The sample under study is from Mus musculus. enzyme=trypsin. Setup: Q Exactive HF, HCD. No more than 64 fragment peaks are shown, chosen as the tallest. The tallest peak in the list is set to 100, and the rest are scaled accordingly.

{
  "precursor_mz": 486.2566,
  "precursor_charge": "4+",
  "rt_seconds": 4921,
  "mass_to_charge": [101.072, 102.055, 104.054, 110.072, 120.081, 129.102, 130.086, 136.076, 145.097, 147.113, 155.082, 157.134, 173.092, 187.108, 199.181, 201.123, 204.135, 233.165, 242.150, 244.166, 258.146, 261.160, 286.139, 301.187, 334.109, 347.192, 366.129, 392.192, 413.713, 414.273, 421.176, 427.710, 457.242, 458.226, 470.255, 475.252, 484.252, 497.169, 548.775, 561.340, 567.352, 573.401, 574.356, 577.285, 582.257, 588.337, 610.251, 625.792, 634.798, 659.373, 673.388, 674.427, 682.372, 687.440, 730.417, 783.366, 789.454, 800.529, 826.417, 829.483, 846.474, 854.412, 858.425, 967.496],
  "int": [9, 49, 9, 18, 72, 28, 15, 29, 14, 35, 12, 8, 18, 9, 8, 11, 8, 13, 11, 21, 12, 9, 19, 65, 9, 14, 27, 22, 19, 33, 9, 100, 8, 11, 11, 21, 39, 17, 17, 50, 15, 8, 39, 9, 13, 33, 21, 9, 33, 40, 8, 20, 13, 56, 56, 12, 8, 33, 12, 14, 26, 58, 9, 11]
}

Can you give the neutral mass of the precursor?
With 1.00728 as the proton mass, (m/z − 1.00728) × 4 = 1940.997 Da.

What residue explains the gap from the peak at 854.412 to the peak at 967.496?
Here the gap is 113.084, a match for leucine or isoleucine (L/I) with its residue mass of 113.084.

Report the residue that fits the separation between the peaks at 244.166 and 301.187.
Between the peaks lies a gap of 57.021, matching glycine (G), for which the residue mass is 57.021.

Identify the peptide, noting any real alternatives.
HMRVMAGALEGDLFIGPK 0.99

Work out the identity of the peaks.
b8²⁺ 427.710, Imm-F 120.081, y3 301.187, b8 854.412, y5 561.340, Imm-E 102.055, b9²⁺ 484.252, y1 147.113, y4 414.273, b12²⁺ 634.798, y1-H2O 129.102, y8 846.474, b7²⁺ 392.192, y2 244.166, b9-H2O²⁺ 475.252, y6 674.427, GDL internal 286.139, Imm-H 110.072, b10²⁺ 548.775, y1-NH3 130.086, LF-CO internal 233.165, a8 826.417, GP internal 155.082, b9 967.496, GAL internal 242.150, LF internal 261.160, Imm-M 104.054, b12-H2O²⁺ 625.792, b11²⁺ 577.285, y7 789.454

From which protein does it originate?
Beta-centractin (Actr1b, Q8R5C5), residues 44 to 61.